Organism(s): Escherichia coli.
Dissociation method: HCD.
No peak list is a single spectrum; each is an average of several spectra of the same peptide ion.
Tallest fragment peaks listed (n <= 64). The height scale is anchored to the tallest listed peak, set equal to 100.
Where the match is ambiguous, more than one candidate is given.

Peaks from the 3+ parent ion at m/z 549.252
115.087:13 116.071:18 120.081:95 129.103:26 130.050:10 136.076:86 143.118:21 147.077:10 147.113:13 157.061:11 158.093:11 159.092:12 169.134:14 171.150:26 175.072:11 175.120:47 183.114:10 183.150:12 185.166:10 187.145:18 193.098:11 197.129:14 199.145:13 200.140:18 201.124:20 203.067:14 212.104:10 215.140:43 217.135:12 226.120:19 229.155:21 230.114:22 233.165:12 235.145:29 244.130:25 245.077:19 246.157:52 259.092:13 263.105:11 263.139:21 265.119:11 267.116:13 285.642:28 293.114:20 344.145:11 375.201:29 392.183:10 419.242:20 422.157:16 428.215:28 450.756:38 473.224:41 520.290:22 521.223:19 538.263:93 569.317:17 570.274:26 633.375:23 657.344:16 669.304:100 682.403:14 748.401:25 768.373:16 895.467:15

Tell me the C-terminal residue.
Arginine [R].

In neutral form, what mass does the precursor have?
Mass (neutral) 1644.734 Da, computed as (m/z − 1.00728) × 3.

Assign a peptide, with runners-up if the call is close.
VYEEIDEVMYEAR (99%)

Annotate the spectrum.
y(5)	669.304
y(4)	538.263
imm Y	136.076
y(2)	246.157
y(1)	175.120
y(3)	375.201
a(2)	235.145
b(2)	263.139
b(4)	521.223
y(6)	768.373
internal YEE	422.157
y(1)-NH3	158.093
internal DEV	344.145
b(3)	392.183